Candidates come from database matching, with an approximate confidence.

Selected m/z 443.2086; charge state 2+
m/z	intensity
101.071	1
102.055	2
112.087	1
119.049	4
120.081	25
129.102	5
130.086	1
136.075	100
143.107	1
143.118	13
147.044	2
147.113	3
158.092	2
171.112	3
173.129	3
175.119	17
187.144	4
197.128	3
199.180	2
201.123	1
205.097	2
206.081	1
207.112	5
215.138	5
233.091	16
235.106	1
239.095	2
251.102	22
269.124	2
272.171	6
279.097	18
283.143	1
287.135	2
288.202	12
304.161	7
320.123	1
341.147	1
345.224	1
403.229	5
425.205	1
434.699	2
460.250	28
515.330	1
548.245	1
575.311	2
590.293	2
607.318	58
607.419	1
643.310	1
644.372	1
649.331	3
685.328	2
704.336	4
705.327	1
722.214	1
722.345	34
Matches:
- YDFGVER | 99%
PTMs: none
Molecular formula: C40H56N10O13
Source protein: Ribosomal protein/NADH dehydrogenase domain-containing protein (AXG93_2167s1050, A0A176W6M3)
Location: 64-70
Taxon: Marchantia polymorpha
Order not fixed by the main ion series: none
Peak annotations:
136.075: imm Y
607.318: y5
722.345: y6
460.250: y4
120.081: imm F
251.102: a2
279.097: b2
175.119: y1
304.161: y2
403.229: y3
704.336: y6-H2O
287.135: y2-NH3
590.293: y5-NH3
102.055: imm E
158.092: y1-NH3
205.097: FG internal
434.699: parent-NH3++
320.123: DFG internal
112.087: imm R-NH3

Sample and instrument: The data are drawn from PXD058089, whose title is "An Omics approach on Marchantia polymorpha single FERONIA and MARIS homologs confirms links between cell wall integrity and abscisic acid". The sample is from Marchantia polymorpha. For digestion, trypsin was used. The instrument in this experiment was Q Exactive Plus; ions were fragmented by HCD.